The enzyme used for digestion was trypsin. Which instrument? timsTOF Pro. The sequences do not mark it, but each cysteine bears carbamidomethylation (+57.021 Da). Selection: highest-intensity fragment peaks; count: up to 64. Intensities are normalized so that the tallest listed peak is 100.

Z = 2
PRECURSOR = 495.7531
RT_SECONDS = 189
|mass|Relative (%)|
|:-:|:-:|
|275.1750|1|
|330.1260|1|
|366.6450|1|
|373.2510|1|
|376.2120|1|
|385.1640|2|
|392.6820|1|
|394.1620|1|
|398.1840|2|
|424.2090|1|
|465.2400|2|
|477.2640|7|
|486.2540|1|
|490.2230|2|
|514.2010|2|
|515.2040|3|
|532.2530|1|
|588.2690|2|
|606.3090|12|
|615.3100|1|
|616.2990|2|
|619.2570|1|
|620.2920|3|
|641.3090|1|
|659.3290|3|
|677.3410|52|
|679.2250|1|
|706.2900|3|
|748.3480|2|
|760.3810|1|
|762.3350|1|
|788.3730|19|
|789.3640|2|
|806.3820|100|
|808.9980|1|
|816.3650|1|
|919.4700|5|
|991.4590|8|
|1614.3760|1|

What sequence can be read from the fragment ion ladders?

Precursor neutral mass is 989.492 Da (m/z 495.7531, charge state 2+).

Start at 19.018 (water plus a proton) and follow the y series from the C-terminus:
y2 275.1750: +256.1572 = perhaps K + Q (order unknown)
y3 376.2120: +101.0370 = T
y4 477.2640: +101.0520 = T
y5 606.3090: +129.0450 = E
y6 677.3410: +71.0320 = A
y7 806.3820: +129.0410 = E
y8 919.4700: +113.0880 = L/I
Mass difference, last y ion to MH+: 71.03 = A

Combined: ALEAETT<gap 256.1572>. These steps give only the mass of each gap. Mass does not tell L from I, so L stands for either.

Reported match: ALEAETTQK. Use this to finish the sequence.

The gap of 256.1572 is QK, calculated 256.154.
Whole peptide: calculated 989.503 Da, measured 989.492.

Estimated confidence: secure, 99%
Fragment annotation:
y2: 275.1750
int(EAE): 330.1260
y3: 376.2120
y4: 477.2640
y5: 606.3090
b6: 615.3100
y6-H2O: 659.3290
y6: 677.3410
y7-H2O: 788.3730
y7-NH3: 789.3640
y7: 806.3820
y8: 919.4700